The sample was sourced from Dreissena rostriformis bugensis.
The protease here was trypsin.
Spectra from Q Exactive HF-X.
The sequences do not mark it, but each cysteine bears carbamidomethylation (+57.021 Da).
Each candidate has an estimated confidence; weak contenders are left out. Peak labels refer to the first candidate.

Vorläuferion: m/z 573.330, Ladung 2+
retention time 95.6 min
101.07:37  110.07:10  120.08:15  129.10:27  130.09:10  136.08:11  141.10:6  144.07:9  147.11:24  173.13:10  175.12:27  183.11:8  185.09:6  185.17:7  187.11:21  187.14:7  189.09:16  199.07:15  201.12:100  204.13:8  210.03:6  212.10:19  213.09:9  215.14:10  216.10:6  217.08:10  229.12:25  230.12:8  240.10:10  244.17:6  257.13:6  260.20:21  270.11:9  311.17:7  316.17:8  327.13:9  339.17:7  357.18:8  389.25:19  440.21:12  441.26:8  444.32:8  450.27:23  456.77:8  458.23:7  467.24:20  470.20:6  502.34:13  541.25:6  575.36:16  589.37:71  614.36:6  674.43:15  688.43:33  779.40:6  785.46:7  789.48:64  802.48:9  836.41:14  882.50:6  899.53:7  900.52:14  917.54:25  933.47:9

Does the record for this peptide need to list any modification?
None to report.

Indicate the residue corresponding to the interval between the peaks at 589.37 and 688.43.
They sit 99.06 apart, and that matches valine (V) (residue mass 99.07).

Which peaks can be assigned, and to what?
y1 +R 175.12
y3 +TL 389.25
y4 +I 502.34
y5 +S 589.37
y6 +V 688.43
y7 +T 789.48
y8 +Q 917.54
b2 +DL 229.12
b3 +Q 357.18
b4 +T 458.23
y8-H2O 899.53
y8-NH3 900.52
y8-H2O^2 450.27
b3-H2O 339.17
b4-H2O 440.21
a2 201.12
internal VS 187.11
internal IT-CO 187.14
internal QT-H2O 212.10
internal IT 215.14
internal QT 230.12
immonium Q 101.07

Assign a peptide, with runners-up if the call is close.
DLQTVSITLR
Confidence in the match: 0.99

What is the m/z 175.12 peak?
The peak at m/z 175.12 comes from y1, that is, the last residue (R), charge 1+.

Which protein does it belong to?
Prohibitin (DPMN_007351, A0A9D4RVY5, Dreissena polymorpha), residues 30 to 39.

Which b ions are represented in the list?
b2, b3 and b4.